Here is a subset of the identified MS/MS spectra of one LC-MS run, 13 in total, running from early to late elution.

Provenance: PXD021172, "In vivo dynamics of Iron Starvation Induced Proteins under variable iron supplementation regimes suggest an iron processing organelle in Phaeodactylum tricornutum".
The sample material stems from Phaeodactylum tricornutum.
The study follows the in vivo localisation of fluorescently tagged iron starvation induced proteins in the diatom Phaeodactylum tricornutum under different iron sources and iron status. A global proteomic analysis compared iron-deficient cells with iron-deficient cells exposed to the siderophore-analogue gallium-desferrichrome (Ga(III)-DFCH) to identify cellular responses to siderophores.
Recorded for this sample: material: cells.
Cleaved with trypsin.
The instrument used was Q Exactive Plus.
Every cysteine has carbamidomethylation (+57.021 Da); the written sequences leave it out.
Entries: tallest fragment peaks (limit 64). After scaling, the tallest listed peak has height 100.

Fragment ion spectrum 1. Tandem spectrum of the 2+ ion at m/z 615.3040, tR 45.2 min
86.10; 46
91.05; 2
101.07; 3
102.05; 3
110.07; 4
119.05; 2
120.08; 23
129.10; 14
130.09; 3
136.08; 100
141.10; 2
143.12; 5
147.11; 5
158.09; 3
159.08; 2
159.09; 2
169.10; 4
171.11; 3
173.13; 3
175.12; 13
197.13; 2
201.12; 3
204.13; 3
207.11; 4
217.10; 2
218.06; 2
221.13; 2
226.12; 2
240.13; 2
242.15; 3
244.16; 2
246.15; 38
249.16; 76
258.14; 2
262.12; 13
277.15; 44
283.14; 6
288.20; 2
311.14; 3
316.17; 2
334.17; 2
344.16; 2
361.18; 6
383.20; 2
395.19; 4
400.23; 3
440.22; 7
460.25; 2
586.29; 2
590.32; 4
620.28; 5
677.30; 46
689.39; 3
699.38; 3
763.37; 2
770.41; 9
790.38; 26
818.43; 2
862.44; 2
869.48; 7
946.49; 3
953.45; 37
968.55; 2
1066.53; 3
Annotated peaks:
mz,ion
175.12,y1 +R
246.15,y2 +A
361.18,y3 +D
460.25,y4 +V
620.28,y5 +C
677.30,y6 +G
790.38,y7 +I
953.45,y8 +Y
1066.53,y9 +L
277.15,b2 +YL
440.22,b3 +Y
158.09,y1-NH3
344.16,y3-NH3
249.16,a2
143.12,internal IG-CO
171.11,internal IG
218.06,internal GC
334.17,internal YIG
86.10,imm(L/I)
136.08,imm(Y)
What it could be:
#1 YLYIGCVDAR - 99%
Chemical formula: C55H84N14O16S | Matched intensity: 73% | Cleavages seen: 9 of 9

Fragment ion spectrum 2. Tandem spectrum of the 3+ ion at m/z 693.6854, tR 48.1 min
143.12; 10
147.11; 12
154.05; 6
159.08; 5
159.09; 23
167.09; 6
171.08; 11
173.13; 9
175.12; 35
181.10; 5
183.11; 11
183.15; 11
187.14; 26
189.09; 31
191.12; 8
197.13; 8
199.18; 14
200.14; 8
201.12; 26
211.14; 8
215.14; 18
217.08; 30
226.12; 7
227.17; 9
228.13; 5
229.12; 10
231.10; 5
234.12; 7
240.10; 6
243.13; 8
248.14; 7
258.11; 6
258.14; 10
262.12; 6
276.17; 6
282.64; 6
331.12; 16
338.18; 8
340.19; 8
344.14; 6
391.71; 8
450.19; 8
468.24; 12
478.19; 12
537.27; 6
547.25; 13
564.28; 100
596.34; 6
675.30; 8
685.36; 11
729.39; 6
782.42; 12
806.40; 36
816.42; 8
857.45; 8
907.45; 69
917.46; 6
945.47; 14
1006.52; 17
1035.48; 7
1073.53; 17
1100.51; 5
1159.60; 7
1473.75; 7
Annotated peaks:
mz,ion
175.12,y1 +R
564.28,y4 +PYE
282.64,y4(2+)
806.40,y6 +LE
907.45,y7 +T
1006.52,y8 +V
1473.75,y12
217.08,b2 +SE
331.12,b3 +N
478.19,b4 +F
816.42,b7 +KPI
945.47,b8 +E
1073.53,b9 +Q
537.27,b9(2+)
450.19,y3-NH3
547.25,y4-NH3
675.30,y5-H2O
189.09,a2
173.13,internal VT-CO
183.11,internal VT-H2O
183.15,internal PI-CO
187.14,internal TL-CO
197.13,internal TL-H2O
200.14,internal QV-CO
201.12,internal VT
211.14,internal PI
215.14,internal TL
228.13,internal QV
234.12,internal NF-CO
240.10,internal EQ-H2O
243.13,internal IE
258.11,internal EQ
262.12,internal NF
276.17,internal FK
340.19,internal PIE
What it could be:
#1 SENFKPIEQVTLEPYER - 99%
Chemical formula: C93H143N23O31 | Matched intensity: 71% | Cleavages seen: 11 of 16 | Species: Phaeodactylum tricornutum

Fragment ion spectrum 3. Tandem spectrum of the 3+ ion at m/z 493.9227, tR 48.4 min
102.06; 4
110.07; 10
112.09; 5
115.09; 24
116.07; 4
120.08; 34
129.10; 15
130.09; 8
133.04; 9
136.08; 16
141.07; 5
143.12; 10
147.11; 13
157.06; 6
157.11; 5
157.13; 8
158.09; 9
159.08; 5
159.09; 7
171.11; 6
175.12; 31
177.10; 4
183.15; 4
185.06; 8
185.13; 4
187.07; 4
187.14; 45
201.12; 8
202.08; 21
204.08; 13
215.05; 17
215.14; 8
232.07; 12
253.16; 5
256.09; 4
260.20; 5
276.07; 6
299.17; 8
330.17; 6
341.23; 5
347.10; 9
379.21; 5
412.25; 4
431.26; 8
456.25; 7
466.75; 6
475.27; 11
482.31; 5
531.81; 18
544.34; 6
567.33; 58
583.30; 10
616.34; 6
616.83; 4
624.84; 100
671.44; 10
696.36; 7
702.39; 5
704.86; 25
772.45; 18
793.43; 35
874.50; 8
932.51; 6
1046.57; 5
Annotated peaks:
mz,ion
175.12,y1 +R
379.21,y3 +GF
583.30,y5 +GF
793.43,y7 +PL
475.27,y8(2+) +R
531.81,y9(2+) +L
567.33,y10(2+) +A
624.84,y11(2+) +D
704.86,y12(2+) +C
232.07,b2 +AC
347.10,b3 +D
157.11,y1-H2O
158.09,y1-NH3
932.51,y8-NH3
466.75,y8-NH3(2+)
204.08,a2
143.12,internal LG-CO
157.13,internal AL-CO
159.08,internal DA-CO
171.11,internal LG
185.13,internal AL
187.07,internal DA
276.07,internal CD
341.23,internal ALR
456.25,internal DALR
112.09,imm(R-NH3)
120.08,imm(F)
133.04,imm(C(cam))
What it could be:
#1 ACDALRPLGFGFR - 99%
Chemical formula: C66H102N20O17S | Matched intensity: 57% | Cleavages seen: 9 of 12 | Species: Phaeodactylum tricornutum

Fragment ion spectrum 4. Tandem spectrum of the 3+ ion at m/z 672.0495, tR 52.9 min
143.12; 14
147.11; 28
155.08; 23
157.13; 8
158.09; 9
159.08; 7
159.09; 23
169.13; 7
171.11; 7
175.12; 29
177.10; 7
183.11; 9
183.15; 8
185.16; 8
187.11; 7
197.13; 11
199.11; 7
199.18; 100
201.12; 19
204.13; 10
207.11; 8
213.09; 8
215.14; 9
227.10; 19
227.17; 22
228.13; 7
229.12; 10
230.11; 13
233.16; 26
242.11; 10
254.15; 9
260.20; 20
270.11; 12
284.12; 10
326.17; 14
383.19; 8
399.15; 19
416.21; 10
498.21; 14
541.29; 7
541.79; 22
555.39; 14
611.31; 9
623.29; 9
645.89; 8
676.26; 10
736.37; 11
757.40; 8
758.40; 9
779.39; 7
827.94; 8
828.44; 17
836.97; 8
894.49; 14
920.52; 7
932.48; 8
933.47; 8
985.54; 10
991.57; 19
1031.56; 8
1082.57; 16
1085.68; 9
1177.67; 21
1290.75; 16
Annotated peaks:
mz,ion
147.11,y1 +K
260.20,y2 +I
555.39,y5 +PVV
920.52,y8 +NHN
991.57,y9 +A
1177.67,y11 +SV
1290.75,y12 +L
645.89,y12(2+)
836.97,y16(2+)
894.49,y17(2+) +D
227.17,b2 +II
828.44,b16(2+)
199.18,a2
270.11,internal DGP
326.17,internal PEV
383.19,internal IDGP
399.15,internal DGPE
What it could be:
#1 IIDGPEVLSVANHNPVVIK - 99%
Chemical formula: C91H152N24O27 | Matched intensity: 40% | Cleavages seen: 10 of 18 | Species: Phaeodactylum tricornutum

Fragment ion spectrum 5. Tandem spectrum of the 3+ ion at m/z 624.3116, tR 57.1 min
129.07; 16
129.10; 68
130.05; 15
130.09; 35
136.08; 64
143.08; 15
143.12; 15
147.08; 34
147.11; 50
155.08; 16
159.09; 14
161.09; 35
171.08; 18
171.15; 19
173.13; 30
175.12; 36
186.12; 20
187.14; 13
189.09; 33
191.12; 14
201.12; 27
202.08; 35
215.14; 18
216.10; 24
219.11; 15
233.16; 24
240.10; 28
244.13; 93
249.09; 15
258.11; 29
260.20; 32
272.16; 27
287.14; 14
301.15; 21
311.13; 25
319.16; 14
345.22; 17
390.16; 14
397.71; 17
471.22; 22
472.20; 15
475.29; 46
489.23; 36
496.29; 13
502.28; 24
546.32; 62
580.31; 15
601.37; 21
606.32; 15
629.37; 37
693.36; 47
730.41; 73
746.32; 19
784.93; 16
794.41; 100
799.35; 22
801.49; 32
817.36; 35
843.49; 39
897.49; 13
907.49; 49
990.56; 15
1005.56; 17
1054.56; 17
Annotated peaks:
mz,ion
147.11,y1 +K
260.20,y2 +I
475.29,y4 +SQ
546.32,y5 +A
693.36,y6 +M[Oxidation]
794.41,y7 +T
397.71,y7(2+)
907.49,y8 +L
1054.56,y9 +F
189.09,b2 +TS
390.16,b4 +SN
489.23,b5 +V
746.32,b7 +EQ
817.36,b8 +A
129.10,y1-H2O
130.09,y1-NH3
730.41,y7-CH4SO
843.49,y8-CH4SO
990.56,y9-CH4SO
171.08,b2-H2O
258.11,b3-H2O
471.22,b5-H2O
472.20,b5-NH3
161.09,a2
287.14,internal ASQ
301.15,internal SNV
What it could be:
#1 TSSNVEQAFLTM[Oxidation]ASQIK - 99%
Chemical formula: C79H131N21O29S | Matched intensity: 51% | Cleavages seen: 12 of 16 | Species: Phaeodactylum tricornutum

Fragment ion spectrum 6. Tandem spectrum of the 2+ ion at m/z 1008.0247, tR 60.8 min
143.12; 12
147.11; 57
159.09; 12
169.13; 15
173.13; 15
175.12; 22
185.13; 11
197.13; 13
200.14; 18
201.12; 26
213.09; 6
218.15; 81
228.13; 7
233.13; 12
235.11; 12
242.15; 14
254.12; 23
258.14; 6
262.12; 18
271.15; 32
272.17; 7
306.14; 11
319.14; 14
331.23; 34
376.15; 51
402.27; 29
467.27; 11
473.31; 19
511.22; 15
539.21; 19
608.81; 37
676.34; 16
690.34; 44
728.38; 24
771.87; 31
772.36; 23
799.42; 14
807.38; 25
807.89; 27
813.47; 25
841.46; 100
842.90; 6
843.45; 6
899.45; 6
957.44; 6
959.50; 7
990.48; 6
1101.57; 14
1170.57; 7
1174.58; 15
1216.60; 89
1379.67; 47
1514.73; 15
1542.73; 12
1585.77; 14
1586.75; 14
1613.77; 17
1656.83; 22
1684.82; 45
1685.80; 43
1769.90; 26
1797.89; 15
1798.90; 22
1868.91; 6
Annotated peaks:
mz,ion
147.11,y1 +K
218.15,y2 +A
331.23,y3 +I
402.27,y4 +A
473.31,y5 +A
1174.58,y10
271.15,b2 +NR
467.27,b4 +PV
728.38,b6 +FN
841.46,b7 +L
1101.57,b9 +PY
1216.60,b10 +D
608.81,b10(2+)
1379.67,b11 +Y
690.34,b11(2+)
1542.73,b12 +Y
771.87,b12(2+)
1613.77,b13 +A
807.38,b13(2+)
1684.82,b14 +A
842.90,b14(2+)
1797.89,b15 +I
899.45,b15(2+)
1868.91,b16 +A
200.14,y2-H2O
201.12,y2-NH3
254.12,b2-NH3
813.47,a7
1514.73,a12
1585.77,a13
1769.90,a15
169.13,internal PV-CO
185.13,internal AI
197.13,internal PV
228.13,internal NL
235.11,internal YA
262.12,internal FN
306.14,internal YAA
376.15,internal PYD
539.21,internal PYDY
807.89,b13(2+) M+1
1798.90,b15 M+1
What it could be:
#1 NRPVFNLPYDYYAAIAK - 99%
Chemical formula: C96H139N23O25 | Matched intensity: 79% | Cleavages seen: 12 of 16 | Species: Phaeodactylum tricornutum

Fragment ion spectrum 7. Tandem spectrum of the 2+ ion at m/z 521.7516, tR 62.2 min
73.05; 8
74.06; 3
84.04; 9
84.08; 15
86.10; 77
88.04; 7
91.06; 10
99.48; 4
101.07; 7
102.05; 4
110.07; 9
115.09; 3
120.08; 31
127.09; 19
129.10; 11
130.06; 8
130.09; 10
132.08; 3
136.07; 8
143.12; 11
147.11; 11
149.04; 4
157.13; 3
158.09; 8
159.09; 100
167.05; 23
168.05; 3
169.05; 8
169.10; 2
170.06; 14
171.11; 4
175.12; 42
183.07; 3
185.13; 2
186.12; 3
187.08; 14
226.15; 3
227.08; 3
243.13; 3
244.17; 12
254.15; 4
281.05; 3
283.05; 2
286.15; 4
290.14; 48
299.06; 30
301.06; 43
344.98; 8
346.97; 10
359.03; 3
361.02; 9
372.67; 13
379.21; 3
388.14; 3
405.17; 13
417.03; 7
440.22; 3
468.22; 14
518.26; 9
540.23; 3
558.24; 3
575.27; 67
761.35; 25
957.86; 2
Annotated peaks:
mz,ion
175.12,y1 +R
290.14,y2 +D
405.17,y3 +D
518.26,y4 +L
575.27,y5 +G
761.35,y6 +W
183.07,b2 +[Gln->pyro-Glu]-QA
468.22,b4 +VW
158.09,y1-NH3
388.14,y3-NH3
558.24,y5-NH3
372.67,y6-NH3(2+)
84.04,a1
254.15,a3
440.22,a4
143.12,internal AV-CO
171.11,internal AV
286.15,internal VW
86.10,imm(L/I)
88.04,imm(D)
101.07,imm(Q)
159.09,imm(W)
What it could be:
#1 [Gln->pyro-Glu]-QAVWGLDDR - 99%
Chemical formula: C46H67N13O15 | Matched intensity: 56% | Cleavages seen: 7 of 8 | Species: Phaeodactylum tricornutum

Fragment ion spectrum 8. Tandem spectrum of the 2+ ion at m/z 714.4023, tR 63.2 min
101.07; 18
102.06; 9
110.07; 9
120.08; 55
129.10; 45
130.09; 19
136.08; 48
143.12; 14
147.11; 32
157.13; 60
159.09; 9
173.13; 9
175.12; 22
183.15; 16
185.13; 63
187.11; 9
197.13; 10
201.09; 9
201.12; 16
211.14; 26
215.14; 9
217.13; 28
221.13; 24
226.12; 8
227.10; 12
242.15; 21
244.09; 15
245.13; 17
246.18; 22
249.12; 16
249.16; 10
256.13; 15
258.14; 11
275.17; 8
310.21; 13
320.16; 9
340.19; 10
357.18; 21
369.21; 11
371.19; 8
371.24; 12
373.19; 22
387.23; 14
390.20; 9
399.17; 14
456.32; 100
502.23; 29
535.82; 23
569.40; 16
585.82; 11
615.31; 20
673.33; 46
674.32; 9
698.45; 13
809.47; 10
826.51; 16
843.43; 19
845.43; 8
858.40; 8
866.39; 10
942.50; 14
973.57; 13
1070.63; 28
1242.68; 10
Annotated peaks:
mz,ion
147.11,y1 +K
275.17,y2 +Q
390.20,y3 +D
673.33,y5 +PW
843.43,y7 +GL
942.50,y8 +V
187.11,b2 +VS
387.23,b4 +SL
129.10,y1-H2O
130.09,y1-NH3
258.14,y2-NH3
256.13,b3-H2O
369.21,b4-H2O
101.07,imm(Q)
159.09,imm(W)
What it could be:
#1 VSSLVVGLPWDQK - 90%
Chemical formula: C66H106N16O19 | Matched intensity: 22% | Cleavages seen: 8 of 12 | Species: Phaeodactylum tricornutum
Looks chimeric with: IAGDPFQEIPLVK (2+), giving b2 185.13, b3 242.15, y2 246.18, b4 357.18, y4 456.32, y5 569.40, y6 698.45, y7 826.51, b8 858.40, y8 973.57, y9 1070.63, y11 1242.68

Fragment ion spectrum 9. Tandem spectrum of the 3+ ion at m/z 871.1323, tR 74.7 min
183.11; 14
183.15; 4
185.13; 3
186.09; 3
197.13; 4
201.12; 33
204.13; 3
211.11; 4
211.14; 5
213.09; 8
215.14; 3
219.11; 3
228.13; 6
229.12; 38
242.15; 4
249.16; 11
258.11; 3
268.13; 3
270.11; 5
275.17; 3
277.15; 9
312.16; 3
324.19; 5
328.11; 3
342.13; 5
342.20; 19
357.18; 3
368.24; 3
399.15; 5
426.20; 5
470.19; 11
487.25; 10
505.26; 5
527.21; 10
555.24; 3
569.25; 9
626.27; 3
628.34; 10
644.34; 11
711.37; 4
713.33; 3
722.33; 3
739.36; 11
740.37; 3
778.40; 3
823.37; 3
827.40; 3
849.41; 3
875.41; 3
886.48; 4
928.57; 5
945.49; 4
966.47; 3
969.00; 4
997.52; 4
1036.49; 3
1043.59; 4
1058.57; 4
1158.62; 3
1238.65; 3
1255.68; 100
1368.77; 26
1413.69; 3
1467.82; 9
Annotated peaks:
mz,ion
928.57,y7
1043.59,y8 +D
1158.62,y9 +D
1255.68,y10 +P
628.34,y10(2+)
1368.77,y11 +I
1467.82,y12 +V
969.00,y16(2+)
997.52,y17(2+) +G
229.12,b2 +EV
342.20,b3 +L
505.26,b4 +Y
1238.65,y10-NH3
211.11,b2-H2O
324.19,b3-H2O
487.25,b4-H2O
201.12,a2
183.15,internal IP-CO
211.14,internal IP
213.09,internal PD
228.13,internal QV
249.16,internal LY-CO
258.11,internal EQ
270.11,internal GPD
277.15,internal LY
328.11,internal PDD
342.13,internal PDE
399.15,internal GPDE
470.19,internal PDEQ
555.24,internal PDDIN
569.25,internal PDEQV
What it could be:
#1 EVLYLGPDEQVIPDDINWVIKR - 99%
Chemical formula: C120H187N29O36 | Matched intensity: 72% | Cleavages seen: 11 of 21 | Species: Phaeodactylum tricornutum

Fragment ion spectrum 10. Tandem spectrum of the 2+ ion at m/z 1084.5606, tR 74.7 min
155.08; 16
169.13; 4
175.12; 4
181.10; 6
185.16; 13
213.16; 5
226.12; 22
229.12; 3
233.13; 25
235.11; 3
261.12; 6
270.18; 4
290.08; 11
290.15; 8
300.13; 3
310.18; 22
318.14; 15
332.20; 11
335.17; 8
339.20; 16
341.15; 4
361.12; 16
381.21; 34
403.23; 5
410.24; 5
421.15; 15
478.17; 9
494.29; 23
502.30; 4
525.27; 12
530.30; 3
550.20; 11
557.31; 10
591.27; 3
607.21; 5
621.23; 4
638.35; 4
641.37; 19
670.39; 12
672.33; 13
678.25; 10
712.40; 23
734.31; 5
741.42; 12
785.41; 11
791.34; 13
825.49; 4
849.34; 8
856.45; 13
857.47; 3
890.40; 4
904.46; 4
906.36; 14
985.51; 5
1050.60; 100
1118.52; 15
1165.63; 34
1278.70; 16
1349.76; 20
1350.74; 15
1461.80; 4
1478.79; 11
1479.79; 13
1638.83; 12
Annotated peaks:
mz,ion
310.18,y2 +YK
381.21,y3 +A
494.29,y4 +I
641.37,y5 +F
712.40,y6 +A
825.49,y7 +L
1050.60,y9 +PQ
1165.63,y10 +D
1278.70,y11 +L
1349.76,y12 +A
1478.79,y13 +E
1638.83,y14 +C
213.16,b2 +VL
270.18,b3 +G
530.30,b5 +PY
890.40,b8 +CEA
1118.52,b10 +LD
672.33,b6-H2O
185.16,a2
502.30,a5
155.08,internal GP
226.12,internal PQ
229.12,internal LD
233.13,internal PY-CO
235.11,internal AY
261.12,internal PY
290.08,internal CE
318.14,internal GPY
332.20,internal LAF
339.20,internal PQL
341.15,internal DPQ
361.12,internal CEA
403.23,internal AFIA
410.24,internal PQLA
421.15,internal PYC
478.17,internal GPYC
550.20,internal PYCE
557.31,internal PQLAF
621.23,internal PYCEA
670.39,internal PQLAFI
1479.79,y13 M+1
What it could be:
#1 VLGPYCEALDPQLAFIAYK - 99%
Chemical formula: C102H154N22O28S | Matched intensity: 78% | Cleavages seen: 14 of 18 | Species: Phaeodactylum tricornutum

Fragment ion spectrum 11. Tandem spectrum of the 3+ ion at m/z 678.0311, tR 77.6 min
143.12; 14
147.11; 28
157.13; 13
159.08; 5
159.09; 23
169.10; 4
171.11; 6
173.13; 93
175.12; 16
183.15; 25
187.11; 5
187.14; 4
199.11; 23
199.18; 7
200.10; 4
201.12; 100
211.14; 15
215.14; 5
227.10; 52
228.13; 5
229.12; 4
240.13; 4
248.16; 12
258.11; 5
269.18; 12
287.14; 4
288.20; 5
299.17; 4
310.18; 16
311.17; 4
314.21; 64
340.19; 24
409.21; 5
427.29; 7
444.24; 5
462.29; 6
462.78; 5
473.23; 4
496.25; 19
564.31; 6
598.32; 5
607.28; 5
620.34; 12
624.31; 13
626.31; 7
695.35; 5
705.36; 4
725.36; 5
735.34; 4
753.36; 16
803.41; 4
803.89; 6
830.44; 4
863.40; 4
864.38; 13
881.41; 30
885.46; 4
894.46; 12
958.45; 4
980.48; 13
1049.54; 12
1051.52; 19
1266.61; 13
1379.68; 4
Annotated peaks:
mz,ion
147.11,y1 +K
310.18,y2 +Y
496.25,y3 +W
624.31,y4 +Q
753.36,y5 +E
881.41,y6 +Q
980.48,y7 +V
1051.52,y8 +A
1266.61,y10 +SQ
1379.68,y11 +L
201.12,b2 +SL
314.21,b3 +L
427.29,b4 +L
607.28,y4-NH3
735.34,y5-H2O
863.40,y6-H2O
864.38,y6-NH3
173.13,a2
143.12,internal AV-CO
171.11,internal AV
183.15,internal LP-CO
199.11,internal PE-CO
200.10,internal QA
211.14,internal LP
227.10,internal PE
228.13,internal VQ
258.11,internal QE
287.14,internal SQA
299.17,internal QAV
340.19,internal LPE
159.09,imm(W)
What it could be:
#1 SLLLPELSQAVQEQWYK - 99%
Chemical formula: C94H146N22O28 | Matched intensity: 76% | Cleavages seen: 13 of 16 | Species: Phaeodactylum tricornutum

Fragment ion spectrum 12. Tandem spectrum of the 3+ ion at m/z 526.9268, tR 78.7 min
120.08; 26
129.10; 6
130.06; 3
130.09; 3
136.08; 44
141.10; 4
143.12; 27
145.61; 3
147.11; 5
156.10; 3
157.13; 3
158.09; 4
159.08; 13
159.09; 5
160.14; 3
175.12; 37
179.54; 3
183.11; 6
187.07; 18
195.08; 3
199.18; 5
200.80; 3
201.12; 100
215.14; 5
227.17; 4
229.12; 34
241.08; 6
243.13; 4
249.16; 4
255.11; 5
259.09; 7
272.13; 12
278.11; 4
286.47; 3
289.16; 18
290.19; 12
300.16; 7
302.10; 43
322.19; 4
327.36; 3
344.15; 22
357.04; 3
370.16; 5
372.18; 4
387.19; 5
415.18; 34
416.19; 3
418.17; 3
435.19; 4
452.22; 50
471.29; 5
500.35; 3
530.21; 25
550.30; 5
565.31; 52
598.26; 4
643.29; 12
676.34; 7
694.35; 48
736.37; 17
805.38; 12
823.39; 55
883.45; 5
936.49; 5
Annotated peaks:
mz,ion
175.12,y1 +R
289.16,y2 +N
452.22,y3 +Y
565.31,y4 +L
694.35,y5 +E
823.39,y6 +E
229.12,b2 +DL
344.15,b3 +D
415.18,b4 +A
530.21,b5 +D
643.29,b6 +L
158.09,y1-NH3
272.13,y2-NH3
435.19,y3-NH3
676.34,y5-H2O
805.38,y6-H2O
201.12,a2
387.19,a4
159.08,internal DA-CO
187.07,internal DA
199.18,internal LI-CO
215.14,internal IE-CO
227.17,internal LI
241.08,internal EE-H2O
243.13,internal IE
259.09,internal EE
278.11,internal YN
300.16,internal LDA
302.10,internal DAD
372.18,internal IEE
136.08,imm(Y)
What it could be:
#1 DLDADLIEELYNR - 99%
Chemical formula: C68H107N17O26 | Matched intensity: 78% | Cleavages seen: 11 of 12 | Species: Phaeodactylum tricornutum

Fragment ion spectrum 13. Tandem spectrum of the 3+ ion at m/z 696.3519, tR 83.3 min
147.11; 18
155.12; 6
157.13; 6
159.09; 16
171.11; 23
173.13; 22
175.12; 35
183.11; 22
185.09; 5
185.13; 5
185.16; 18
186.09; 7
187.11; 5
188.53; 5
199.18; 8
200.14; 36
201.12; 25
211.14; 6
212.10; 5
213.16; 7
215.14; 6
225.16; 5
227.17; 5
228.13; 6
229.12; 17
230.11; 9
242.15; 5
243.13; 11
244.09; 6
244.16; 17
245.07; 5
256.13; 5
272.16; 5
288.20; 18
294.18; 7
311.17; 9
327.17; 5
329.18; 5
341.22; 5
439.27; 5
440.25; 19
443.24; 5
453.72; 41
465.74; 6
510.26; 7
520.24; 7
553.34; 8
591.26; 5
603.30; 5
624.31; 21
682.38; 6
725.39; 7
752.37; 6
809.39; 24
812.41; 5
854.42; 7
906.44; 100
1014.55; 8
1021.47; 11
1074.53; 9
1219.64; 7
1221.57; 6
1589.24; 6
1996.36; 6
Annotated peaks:
mz,ion
175.12,y1 +R
510.26,y4 +STF
624.31,y5 +N
752.37,y6 +Q
809.39,y7 +G
906.44,y8 +P
453.72,y8(2+)
1021.47,y9 +D
725.39,b8
854.42,b9 +E
212.10,internal ASA-H2O
230.11,internal ASA
256.13,internal PAS
272.16,internal SAL
327.17,internal PASA
440.25,internal PASAL
553.34,internal PASALL
What it could be:
#1 GDPASALLEVLDPGQNSTFR - 90%
Chemical formula: C90H143N25O32 | Matched intensity: 41% | Cleavages seen: 9 of 19 | Species: Phaeodactylum tricornutum